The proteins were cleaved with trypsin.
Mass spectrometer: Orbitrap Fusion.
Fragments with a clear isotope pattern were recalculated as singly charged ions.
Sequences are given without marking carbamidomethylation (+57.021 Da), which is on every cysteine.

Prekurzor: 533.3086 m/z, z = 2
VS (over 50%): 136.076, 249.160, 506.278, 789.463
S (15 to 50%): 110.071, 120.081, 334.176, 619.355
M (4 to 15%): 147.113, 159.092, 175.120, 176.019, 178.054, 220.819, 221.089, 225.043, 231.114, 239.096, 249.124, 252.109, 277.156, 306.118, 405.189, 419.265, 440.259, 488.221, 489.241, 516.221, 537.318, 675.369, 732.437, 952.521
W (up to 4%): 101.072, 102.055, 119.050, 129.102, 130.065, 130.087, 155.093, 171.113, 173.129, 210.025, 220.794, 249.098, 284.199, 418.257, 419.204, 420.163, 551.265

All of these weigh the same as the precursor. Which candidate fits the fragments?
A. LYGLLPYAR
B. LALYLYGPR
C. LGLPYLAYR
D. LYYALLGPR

A fits best. b and y ions matched to peaks: 8 for A, 2 for B, 4 for C and 4 for D.

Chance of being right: 0.99
Annotation: 175.12 [y1]; 506.28 [y4]; 619.36 [y5]; 732.44 [y6]; 789.46 [y7]; 952.52 [y8]; 277.16 [b2]; 334.18 [b3]; 489.24 [y4-NH3]; 249.16 [a2]; 171.11 [int GL]; 284.20 [int GLL]; 136.08 [Imm-Y]